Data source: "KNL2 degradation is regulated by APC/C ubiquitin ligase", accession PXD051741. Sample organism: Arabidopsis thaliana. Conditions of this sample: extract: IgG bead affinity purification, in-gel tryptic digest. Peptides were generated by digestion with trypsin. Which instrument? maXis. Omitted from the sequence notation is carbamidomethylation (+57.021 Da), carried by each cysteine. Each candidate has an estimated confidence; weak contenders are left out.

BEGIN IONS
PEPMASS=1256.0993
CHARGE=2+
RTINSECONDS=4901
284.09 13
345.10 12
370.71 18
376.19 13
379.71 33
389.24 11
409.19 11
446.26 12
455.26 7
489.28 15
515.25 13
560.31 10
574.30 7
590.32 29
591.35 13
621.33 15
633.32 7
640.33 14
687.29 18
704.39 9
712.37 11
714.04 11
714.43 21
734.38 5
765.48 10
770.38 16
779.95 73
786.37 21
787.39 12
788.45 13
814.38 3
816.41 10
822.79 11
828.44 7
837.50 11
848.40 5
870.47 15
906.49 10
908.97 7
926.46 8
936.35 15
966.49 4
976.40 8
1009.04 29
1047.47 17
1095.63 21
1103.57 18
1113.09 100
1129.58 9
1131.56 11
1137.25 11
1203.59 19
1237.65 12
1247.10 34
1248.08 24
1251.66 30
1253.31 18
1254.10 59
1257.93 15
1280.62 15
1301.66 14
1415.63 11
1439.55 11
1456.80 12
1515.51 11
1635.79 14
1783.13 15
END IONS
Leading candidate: [Acetyl]-VTGNTGDVNFYAQLIDDAEGLEK
Reliability: 40%
Could also be: something unlisted (confidence 60%)
Peaks accounted for: y3 = 389.24 | y4 = 446.26 | y12 = 1301.66 | b5 = 515.25 | b7 = 687.29 | b8 = 786.37 | b10 = 1047.47 | b15 = 1635.79 | parent-H2O^2 = 1247.10